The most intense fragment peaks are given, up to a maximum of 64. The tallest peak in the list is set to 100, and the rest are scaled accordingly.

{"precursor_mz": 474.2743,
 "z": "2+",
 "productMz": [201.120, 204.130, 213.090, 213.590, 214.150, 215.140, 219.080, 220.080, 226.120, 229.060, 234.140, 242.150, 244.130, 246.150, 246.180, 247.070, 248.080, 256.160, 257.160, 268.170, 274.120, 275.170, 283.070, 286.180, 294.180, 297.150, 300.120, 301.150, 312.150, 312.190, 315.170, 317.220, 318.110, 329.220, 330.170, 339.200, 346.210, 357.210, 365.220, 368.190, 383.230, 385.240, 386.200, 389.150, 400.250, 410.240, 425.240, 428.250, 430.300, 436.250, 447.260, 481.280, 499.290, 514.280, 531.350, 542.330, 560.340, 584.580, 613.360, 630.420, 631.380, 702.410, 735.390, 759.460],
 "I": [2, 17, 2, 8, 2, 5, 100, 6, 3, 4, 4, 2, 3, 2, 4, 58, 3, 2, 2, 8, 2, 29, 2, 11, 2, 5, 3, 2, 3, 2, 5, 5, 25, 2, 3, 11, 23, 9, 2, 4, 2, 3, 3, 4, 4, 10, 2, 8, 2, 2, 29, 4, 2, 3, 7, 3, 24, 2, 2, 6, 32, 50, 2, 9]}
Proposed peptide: STEVTLAVK (fairly high, 90%)
Modifications: none
Elemental formula: C41H74N10O15
Bond coverage: 6 of 8
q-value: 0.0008
Protein: Phosphatidylinositol-3-phosphatase SAC1 (Sacm1l, Q9ES21)
Specificity: one end was not made by the enzyme
Residues the ladder does not order: S1-T2, V8-K9
Peaks accounted for: 246.180 y2, 300.120 b3-H2O, 317.220 y3, 430.300 y4, 531.350 y5, 630.420 y6, 759.460 y7

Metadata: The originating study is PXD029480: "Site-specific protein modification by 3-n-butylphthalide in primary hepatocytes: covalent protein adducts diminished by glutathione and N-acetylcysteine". Species: Rattus norvegicus. Protein cleavage by trypsin. Tandem mass spectra were obtained on Q Exactive HF-X.